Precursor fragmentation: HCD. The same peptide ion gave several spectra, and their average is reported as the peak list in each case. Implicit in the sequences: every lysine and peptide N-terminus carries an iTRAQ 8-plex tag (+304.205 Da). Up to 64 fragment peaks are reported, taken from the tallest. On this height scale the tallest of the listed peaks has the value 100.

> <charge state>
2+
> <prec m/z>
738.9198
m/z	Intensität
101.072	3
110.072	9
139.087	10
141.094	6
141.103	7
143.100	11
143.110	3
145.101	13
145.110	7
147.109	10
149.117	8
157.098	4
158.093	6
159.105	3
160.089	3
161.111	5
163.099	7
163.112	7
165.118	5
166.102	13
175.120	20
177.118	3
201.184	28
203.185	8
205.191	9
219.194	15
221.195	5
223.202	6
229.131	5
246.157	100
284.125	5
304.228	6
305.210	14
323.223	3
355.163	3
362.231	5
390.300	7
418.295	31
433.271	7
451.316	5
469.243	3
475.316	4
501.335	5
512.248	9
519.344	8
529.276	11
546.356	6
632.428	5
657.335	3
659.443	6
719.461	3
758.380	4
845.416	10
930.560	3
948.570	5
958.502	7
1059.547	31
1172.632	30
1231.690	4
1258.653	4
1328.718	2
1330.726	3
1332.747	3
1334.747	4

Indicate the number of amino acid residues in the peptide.
A total of 11 residues.

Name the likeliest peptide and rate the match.
ITLSTQPADAR
ID confidence: 0.99

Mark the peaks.
246.157 y2 | 1059.547 y10 | 418.295 b1 | 175.120 y1 | 305.210 tag ion | 529.276 y5 | 845.416 y8 | 512.248 y5-17 | 519.344 b2 | 958.502 y9 | 390.300 a1 | 158.093 y1-17 | 632.428 b3 | 284.125 PAD internal | 948.570 b6 | 229.131 y2-17 | 501.335 b2-18 | 1231.690 b9 | 758.380 y7 | 657.335 y6 | 355.163 PADA internal | 719.461 b4 | 101.072 immonium Q | 930.560 b6-18

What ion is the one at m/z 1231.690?
It is b9 at m/z 1231.690: the first 9 residues (ITLSTQPAD), charge 1+.

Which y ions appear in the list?
y1, y2, y5, y6, y7, y8, y9 and y10.

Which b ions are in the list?
b1, b2, b3, b4, b6 and b9.